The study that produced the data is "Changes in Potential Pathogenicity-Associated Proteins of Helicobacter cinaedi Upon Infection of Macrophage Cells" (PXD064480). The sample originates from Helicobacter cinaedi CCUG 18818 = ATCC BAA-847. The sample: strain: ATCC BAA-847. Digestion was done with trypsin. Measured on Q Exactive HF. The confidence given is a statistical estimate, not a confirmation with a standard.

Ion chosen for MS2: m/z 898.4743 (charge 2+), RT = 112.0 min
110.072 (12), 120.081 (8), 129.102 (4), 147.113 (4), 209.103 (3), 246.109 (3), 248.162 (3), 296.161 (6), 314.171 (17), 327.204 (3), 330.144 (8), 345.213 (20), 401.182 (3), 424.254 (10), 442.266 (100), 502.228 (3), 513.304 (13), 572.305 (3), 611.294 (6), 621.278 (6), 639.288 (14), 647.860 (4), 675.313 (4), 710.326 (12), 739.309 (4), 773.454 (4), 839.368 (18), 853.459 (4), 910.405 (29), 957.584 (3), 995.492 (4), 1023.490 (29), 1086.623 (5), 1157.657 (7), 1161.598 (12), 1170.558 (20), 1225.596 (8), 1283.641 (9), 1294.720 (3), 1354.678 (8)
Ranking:
  [Gln->pyro-Glu]-QFAATHAEAIFIAPPTK	secure
Mods: cyclisation to pyroglutamate on the N-terminus; Chemical formula: C85H126N20O23; Monoisotopic mass: 1794.9305 Da; Precursor error: +2.0 ppm; Intensity explained: 91%; Cleavages seen: 14 of 16; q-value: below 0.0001; Taxon: Helicobacter cinaedi; Measured neutral mass: 1794.934 Da; Order not shown by the fragments: Q1-A3
Peak labels: imm(H) = 110.07, imm(F) = 120.08, y1-H2O = 129.10, y1 = 147.11, int(HA) = 209.10, y2 = 248.16, int(PPT) = 296.16, int(EAI) = 314.17, y3-H2O = 327.20, b3 = 330.14, y3 = 345.21, b4 = 401.18, y4-H2O = 424.25, y4 = 442.27, b5 = 502.23, y5 = 513.30, a6 = 611.29, b6-H2O = 621.28, b6 = 639.29, y12(2+) = 647.86, b7 = 710.33, y7 = 773.45, b8 = 839.37, b9 = 910.41, y9 = 957.58, a10 = 995.49, b10 = 1023.49, y10 = 1086.62, y11 = 1157.66, b11 = 1170.56, b12 = 1283.64, y12 = 1294.72, b13 = 1354.68
Further peaks fit a co-eluting peptide: SGTLNVPYIIGMGEAM[Oxidation]K [z=2] - b3 = 246.11, b6 = 572.31, y7 = 739.31, y11 = 1225.60